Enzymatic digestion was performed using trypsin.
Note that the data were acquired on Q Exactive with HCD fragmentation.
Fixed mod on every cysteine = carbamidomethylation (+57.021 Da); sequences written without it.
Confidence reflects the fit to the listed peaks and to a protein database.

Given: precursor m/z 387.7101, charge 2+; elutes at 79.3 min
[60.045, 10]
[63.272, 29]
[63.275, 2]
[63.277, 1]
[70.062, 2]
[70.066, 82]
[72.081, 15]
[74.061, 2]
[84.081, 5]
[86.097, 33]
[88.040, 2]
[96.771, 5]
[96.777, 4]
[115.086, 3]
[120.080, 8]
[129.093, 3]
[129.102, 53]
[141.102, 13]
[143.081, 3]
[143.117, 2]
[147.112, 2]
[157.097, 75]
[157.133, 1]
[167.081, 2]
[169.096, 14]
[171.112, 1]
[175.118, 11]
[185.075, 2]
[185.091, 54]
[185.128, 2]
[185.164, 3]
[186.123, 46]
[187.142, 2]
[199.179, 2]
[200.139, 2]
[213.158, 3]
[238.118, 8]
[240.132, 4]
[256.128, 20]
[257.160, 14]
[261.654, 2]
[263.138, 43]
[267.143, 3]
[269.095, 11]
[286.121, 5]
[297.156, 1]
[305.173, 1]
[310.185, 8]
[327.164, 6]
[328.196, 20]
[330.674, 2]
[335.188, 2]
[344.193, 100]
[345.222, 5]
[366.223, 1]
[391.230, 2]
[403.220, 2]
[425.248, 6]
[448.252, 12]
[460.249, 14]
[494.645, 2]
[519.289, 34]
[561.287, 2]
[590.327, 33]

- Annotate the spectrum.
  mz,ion
263.138,y_2+
391.230,y_3+
448.252,y_4+
519.289,y_5+
590.327,y_6+
344.193,y_7++
185.091,b_2+
256.128,b_3+
327.164,b_4+
305.173,b_7++
167.081,b_2-H2O+
238.118,b_3-H2O+
60.045,a_1+
157.097,a_2+
115.086,AA-CO internal
141.102,PA-CO internal
143.081,AA internal
169.096,PA internal
186.123,GK internal
240.132,PAA internal
257.160,AGK internal
297.156,PAAG internal
328.196,AAGK internal
425.248,PAAGK internal
70.066,Imm-P
84.081,Imm-K-NH3
120.080,Imm-F

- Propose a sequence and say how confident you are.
  SPAAGKPF
Confidence: 99%

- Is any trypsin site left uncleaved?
  It has none.

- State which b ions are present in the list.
  b2, b3, b4 and b7.